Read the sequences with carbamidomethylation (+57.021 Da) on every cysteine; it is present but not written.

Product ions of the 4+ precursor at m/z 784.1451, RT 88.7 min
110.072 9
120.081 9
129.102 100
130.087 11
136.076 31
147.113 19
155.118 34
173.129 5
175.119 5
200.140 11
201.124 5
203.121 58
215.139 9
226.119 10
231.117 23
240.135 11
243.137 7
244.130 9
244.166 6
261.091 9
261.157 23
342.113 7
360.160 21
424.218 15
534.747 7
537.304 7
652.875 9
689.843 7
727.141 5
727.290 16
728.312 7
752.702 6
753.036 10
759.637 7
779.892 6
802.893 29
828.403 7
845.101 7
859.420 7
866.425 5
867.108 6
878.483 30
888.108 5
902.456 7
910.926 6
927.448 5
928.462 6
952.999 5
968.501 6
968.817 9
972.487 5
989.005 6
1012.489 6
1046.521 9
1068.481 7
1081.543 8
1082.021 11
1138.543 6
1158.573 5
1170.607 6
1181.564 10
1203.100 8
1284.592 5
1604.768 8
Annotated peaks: 147.113 y1 +K | 261.157 y2 +N | 424.218 y3 +Y | 537.304 y4 +L | 878.483 y7 +PML | 689.843 y11++ | 1604.768 y13 +PE | 802.893 y13++ | 902.456 y15++ +AK | 1081.543 y19++ | 231.117 b2 +VM | 360.160 b3 +E | 859.420 b7 | 1158.573 b10 +IAN(deam) | 752.702 b20+++ | 866.425 b23+++ +PML | 129.102 y1-H2O | 130.087 y1-NH3 | 244.130 y2-NH3 | 927.448 b17-NH3++ | 203.121 a2 | 779.892 prec-NH3++++ | 200.140 int AK | 215.139 int EL-CO | 243.137 int EL | 261.091 int ME | 136.076 immonium Y | 753.036 b20+++ isotope
Best candidate: VMELEKEIAN(deam)ATAKPEDRNDPMLLYNK
Confidence in the match: 95%
Modified residues: deamidation on N10 | Elemental formula: C135H221N35O46S2 | Calculated mass: 3132.5471 Da | Error: +1.3 ppm | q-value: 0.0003 | From protein: Neprilysin (MME, P08473) | Location: 276-302 | Protein's organism: Homo sapiens | Observed mass: 3132.551 Da | Order taken from the database: V1-M2, L4-E7, A9-N10, A11-T12, A13-K14, P15-E16, D17-D20, P21-L23

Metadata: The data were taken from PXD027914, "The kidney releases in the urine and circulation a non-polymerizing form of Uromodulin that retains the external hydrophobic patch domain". The sample derives from Homo sapiens. Sample details: material: urine; method: Orbitrap Exploris 480, FAIMS 3 compensation voltages, 180 min gradient. Digestion protease: trypsin. For these spectra the fragmentation method was HCD.